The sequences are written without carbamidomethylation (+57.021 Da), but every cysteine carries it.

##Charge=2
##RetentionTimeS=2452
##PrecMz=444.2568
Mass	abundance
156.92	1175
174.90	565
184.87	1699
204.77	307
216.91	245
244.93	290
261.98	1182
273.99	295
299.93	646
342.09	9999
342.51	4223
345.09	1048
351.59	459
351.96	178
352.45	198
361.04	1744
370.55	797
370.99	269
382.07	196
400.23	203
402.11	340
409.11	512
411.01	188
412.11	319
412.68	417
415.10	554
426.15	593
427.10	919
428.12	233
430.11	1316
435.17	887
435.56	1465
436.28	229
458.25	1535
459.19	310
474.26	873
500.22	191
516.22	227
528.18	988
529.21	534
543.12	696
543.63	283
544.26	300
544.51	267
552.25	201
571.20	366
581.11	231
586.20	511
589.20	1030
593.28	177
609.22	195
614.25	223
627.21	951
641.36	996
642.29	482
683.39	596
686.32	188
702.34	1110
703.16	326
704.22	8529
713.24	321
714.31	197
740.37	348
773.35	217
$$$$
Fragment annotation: y1 +R (174.90), y3 +AV (345.09), y4 +I (458.25), y7 +PGA (683.39), y7²⁺ (342.09), y8 +G (740.37), b5 (430.11), b6 +I (543.12), b7 +A (614.25), b8 +V (713.24), y1-H2O (156.92), b5-H2O (412.11), p-H2O²⁺ (435.17), y4 13C (459.19)
Match: FGPGAIAVR - 0.99
Chemical formula: C41H66N12O10 | Theoretical neutral mass: 886.5025 Da | Error: -3.9 ppm | Bonds covered: 6 of 8 | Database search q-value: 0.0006 | Neutral mass: 886.499 Da | Stretches of unproven order: P3-A5

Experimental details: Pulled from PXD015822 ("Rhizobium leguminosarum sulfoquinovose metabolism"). Species: Rhizobium cf. leguminosarum. Protease for the digest: trypsin. Fragmentation: CID; instrument: LTQ Orbitrap Elite. Fragments were measured at unit resolution, so match them within 0.5 m/z.